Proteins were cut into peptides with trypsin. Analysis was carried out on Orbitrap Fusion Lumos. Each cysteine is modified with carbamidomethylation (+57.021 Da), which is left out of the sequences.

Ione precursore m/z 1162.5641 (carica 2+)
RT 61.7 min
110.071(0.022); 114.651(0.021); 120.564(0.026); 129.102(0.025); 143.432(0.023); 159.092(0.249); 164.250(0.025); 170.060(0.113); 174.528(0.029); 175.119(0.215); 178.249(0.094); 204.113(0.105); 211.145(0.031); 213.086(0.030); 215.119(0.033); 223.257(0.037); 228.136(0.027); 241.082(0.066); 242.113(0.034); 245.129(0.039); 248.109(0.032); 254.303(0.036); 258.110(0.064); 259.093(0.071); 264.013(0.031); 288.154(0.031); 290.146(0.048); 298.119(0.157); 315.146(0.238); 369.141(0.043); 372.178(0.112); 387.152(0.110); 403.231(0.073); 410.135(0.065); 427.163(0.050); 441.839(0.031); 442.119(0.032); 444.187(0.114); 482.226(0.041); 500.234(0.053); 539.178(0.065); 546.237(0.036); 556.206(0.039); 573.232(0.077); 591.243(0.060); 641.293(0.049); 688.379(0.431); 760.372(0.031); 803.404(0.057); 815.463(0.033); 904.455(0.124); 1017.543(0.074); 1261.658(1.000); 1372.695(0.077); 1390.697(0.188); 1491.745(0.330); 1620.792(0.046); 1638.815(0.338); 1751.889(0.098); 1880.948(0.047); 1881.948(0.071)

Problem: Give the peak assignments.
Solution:
* 175.119 = y(1) +R
* 290.146 = y(2) +D
* 403.231 = y(3) +I
* 688.379 = y(5) +WV
* 803.404 = y(6) +D
* 904.455 = y(7) +T
* 1017.543 = y(8) +I
* 1261.658 = y(10) +PF
* 1390.697 = y(11) +E
* 1491.745 = y(12) +T
* 1638.815 = y(13) +F
* 1751.889 = y(14) +L
* 1880.948 = y(15) +E
* 315.146 = b(2) +WQ
* 444.187 = b(3) +E
* 573.232 = b(4) +E
* 1372.695 = y(11)-H2O
* 1620.792 = y(13)-H2O
* 298.119 = b(2)-NH3
* 427.163 = b(3)-NH3
* 556.206 = b(4)-NH3
* 241.082 = internal EE-H2O
* 245.129 = internal PF
* 258.110 = internal QE
* 259.093 = internal EE
* 369.141 = internal QEE-H2O
* 372.178 = internal EEL
* 387.152 = internal QEE
* 500.234 = internal QEEL
* 760.372 = internal PFITDW
* 159.092 = Imm-W
* 1881.948 = y(15) 13C

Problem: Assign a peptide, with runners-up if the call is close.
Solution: WQEELFTEPFITDWVIDR (99%)